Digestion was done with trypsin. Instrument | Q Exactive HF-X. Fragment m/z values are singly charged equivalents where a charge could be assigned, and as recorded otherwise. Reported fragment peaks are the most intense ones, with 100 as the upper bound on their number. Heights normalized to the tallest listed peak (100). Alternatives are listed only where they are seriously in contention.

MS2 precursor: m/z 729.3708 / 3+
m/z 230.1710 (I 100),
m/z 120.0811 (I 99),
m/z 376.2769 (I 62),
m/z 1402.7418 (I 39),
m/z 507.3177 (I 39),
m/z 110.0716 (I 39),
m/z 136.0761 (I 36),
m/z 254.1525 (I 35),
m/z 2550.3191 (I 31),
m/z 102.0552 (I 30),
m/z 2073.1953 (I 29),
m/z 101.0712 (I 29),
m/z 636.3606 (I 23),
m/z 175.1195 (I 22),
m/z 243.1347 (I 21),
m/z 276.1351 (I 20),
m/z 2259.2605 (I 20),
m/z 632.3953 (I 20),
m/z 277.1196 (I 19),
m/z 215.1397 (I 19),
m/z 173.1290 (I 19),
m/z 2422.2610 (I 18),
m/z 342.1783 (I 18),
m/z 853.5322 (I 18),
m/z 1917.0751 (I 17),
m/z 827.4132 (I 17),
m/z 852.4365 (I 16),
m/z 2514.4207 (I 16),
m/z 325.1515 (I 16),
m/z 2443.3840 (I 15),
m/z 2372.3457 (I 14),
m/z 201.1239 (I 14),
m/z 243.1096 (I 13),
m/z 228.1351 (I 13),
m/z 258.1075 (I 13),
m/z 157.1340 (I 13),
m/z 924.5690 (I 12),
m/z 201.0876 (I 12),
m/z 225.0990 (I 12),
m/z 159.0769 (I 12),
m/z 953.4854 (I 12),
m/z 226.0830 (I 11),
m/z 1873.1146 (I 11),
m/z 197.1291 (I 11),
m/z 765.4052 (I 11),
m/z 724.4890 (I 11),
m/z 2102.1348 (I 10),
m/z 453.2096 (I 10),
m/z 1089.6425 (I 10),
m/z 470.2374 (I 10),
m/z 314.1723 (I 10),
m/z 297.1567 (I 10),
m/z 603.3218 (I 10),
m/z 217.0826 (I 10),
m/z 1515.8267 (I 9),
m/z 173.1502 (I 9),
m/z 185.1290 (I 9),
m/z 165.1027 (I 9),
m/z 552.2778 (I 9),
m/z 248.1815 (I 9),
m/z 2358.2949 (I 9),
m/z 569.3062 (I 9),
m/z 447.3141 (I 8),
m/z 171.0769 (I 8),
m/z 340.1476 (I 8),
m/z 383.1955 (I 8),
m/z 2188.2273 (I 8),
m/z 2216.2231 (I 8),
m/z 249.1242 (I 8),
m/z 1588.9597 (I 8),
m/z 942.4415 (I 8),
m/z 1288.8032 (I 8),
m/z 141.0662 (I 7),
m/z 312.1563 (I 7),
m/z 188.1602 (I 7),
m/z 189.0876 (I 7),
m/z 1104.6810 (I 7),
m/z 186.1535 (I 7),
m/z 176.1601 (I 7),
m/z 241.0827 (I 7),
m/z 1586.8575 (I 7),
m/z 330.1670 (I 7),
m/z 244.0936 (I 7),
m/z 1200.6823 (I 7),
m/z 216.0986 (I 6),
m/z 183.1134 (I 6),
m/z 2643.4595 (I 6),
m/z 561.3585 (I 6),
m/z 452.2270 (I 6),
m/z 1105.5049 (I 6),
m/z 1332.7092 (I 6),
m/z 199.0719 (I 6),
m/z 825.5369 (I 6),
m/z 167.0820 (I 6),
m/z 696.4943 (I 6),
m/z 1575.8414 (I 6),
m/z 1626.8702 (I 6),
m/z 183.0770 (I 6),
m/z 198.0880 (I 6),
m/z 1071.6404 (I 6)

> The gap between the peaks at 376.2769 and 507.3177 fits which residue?
The gap amounts to 131.0408; the matching residue is methionine (M) at residue mass 131.0405.

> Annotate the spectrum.
230.1710 [whole tag], 120.0811 [immonium F], 376.2769 [y1], 507.3177 [y2], 102.0552 [immonium E], 101.0712 [a1], 636.3606 [y3], 342.1783 [b3], 827.4132 [b7-H2O], 852.4365 [y5], 325.1515 [b3-NH3], 243.1096 [b2], 225.0990 [b2-H2O], 953.4854 [y6], 226.0830 [b2-NH3], 765.4052 [y4], 453.2096 [b4-NH3], 470.2374 [b4], 552.2778 [b5-NH3], 569.3062 [b5], 452.2270 [b4-H2O]

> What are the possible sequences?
{"QNVQVFEFQLTSEEMK(+229.16)": 0.99}

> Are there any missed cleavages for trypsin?
No site was missed.